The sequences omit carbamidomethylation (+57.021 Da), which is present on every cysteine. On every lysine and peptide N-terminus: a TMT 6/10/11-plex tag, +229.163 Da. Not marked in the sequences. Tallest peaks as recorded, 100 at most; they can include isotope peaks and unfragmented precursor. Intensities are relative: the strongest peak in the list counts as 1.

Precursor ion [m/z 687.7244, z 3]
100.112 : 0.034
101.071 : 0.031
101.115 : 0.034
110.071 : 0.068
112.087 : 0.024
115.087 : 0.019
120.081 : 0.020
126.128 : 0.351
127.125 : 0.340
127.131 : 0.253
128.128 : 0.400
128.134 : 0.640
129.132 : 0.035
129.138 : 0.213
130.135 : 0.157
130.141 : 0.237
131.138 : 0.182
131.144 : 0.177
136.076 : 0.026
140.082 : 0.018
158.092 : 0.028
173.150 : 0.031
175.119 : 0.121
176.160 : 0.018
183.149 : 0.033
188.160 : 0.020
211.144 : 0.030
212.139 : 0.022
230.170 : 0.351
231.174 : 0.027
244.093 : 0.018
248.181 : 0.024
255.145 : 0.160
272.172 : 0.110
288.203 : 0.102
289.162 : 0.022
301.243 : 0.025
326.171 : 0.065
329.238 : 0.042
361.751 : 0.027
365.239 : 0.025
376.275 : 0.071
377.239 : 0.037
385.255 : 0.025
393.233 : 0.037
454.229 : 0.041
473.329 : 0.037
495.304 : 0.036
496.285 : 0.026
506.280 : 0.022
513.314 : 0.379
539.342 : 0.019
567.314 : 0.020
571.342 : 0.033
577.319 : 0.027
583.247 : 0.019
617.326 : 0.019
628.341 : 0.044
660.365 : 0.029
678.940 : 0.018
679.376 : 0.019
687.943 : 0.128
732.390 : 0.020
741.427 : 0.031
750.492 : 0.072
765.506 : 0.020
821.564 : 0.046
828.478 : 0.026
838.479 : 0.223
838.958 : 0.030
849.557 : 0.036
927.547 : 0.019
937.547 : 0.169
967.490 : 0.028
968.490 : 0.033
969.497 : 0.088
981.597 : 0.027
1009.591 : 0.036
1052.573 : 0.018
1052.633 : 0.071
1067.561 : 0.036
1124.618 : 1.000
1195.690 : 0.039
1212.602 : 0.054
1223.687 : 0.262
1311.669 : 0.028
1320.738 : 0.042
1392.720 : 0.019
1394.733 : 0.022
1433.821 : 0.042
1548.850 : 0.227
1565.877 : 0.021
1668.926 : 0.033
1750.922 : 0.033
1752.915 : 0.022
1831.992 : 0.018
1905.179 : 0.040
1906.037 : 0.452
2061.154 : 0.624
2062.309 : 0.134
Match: YKVCDVPLDQLPR (0.99)
Mods: only the fixed ones
Formula: C87[13C]8H155N21[15N]2O25S
Theoretical neutral mass: 2060.1494 Da
Precursor error: +0.9 ppm
From protein: Bisphosphoglycerate mutase (BPGM, P07738)
Protein positions: 142-154
Species: Homo sapiens
Order not fixed by the main ion series: none
What each peak is: 175.12 = y1; 272.17 = y2; 385.26 = y3; 513.31 = y4; 628.34 = y5; 741.43 = y6; 838.48 = y7; 937.55 = y8; 1052.57 = y9; 1212.60 = y10; 1311.67 = y11; 1668.93 = y12; 393.23 = b1; 750.49 = b2; 849.56 = b3; 1009.59 = b4; 1124.62 = b5; 1223.69 = b6; 1320.74 = b7; 1433.82 = b8; 1548.85 = b9; 838.96 = b10++; 158.09 = y1-NH3; 255.15 = y2-NH3; 495.30 = y4-H2O; 496.29 = y4-NH3; 365.24 = a1; 821.56 = a3; 981.60 = a4; 1195.69 = a6; 2061.15 = precursor; 183.15 = int PL-CO; 211.14 = int PL; 244.09 = int DQ; 326.17 = int PLD; 454.23 = int PLDQ; 567.31 = int PLDQL; 732.39 = int KVCD; 101.07 = immonium Q; 112.09 = immonium R-NH3; 136.08 = immonium Y; 230.17 = intact tag; 126.13 = reporter ion; 127.13 = reporter ion; 127.13 = reporter ion; 128.13 = reporter ion; 128.13 = reporter ion; 129.13 = reporter ion; 129.14 = reporter ion; 130.14 = reporter ion; 130.14 = reporter ion; 131.14 = reporter ion; 131.14 = reporter ion; 231.17 = intact tag isotope

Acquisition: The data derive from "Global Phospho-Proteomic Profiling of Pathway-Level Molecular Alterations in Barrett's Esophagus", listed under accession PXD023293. Organism: Homo sapiens. Conditions of this sample: material: esophageal biopsy; multiplexed: Barrett's esophagus, paired adjacent normal and non-Barrett's control biopsies. The protease used was trypsin. Tandem mass spectra were obtained on Q Exactive HF-X. Peaks come from MaxQuant's processed lists, in which most multiply charged fragments are given as 1+.